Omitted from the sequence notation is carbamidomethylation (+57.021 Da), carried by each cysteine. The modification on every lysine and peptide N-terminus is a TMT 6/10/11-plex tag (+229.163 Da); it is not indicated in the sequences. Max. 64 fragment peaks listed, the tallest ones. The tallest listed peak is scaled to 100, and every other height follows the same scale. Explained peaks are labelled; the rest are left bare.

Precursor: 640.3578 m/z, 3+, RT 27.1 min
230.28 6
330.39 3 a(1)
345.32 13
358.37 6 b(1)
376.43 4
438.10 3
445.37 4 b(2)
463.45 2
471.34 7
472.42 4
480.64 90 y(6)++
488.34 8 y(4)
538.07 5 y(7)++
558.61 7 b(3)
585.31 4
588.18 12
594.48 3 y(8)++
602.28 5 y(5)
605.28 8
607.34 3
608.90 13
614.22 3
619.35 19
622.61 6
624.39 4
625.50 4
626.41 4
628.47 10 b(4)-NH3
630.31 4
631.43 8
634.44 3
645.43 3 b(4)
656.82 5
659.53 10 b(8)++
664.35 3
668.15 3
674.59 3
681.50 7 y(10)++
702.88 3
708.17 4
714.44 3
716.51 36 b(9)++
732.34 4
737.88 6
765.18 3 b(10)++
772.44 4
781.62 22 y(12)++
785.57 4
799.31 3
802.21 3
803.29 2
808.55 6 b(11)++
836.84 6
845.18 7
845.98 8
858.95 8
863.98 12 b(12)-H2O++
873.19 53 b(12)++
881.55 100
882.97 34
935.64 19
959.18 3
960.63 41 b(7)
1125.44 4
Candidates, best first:
* QSLSSIDKNPSER [99%]
Modified residues: only the fixed ones; Calculated monoisotopic mass: 1918.0525 Da; Precursor error: -0.5 ppm; Matched intensity: 47%; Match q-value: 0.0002; Precursor neutral mass: 1918.052 Da; Stretches of unproven order: none

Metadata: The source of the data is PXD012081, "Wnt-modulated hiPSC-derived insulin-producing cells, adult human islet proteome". The sample was taken from Homo sapiens. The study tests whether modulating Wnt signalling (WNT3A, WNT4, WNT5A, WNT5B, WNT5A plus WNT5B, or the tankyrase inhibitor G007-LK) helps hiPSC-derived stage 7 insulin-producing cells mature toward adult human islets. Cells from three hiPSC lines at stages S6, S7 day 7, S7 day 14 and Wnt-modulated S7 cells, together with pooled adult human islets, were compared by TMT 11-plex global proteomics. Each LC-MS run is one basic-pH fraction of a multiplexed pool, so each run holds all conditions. Sample details: run type: fraction series; material: hiPSC-derived pancreatic endocrine cells and adult pancreatic islets (mixed in TMT pool); extract: basic pH reversed-phase peptide fraction. Protein cleavage by trypsin. Tandem mass spectra were obtained on Orbitrap Fusion by means of CID fragmentation. The fragment scans are low resolution (about ±0.5 m/z).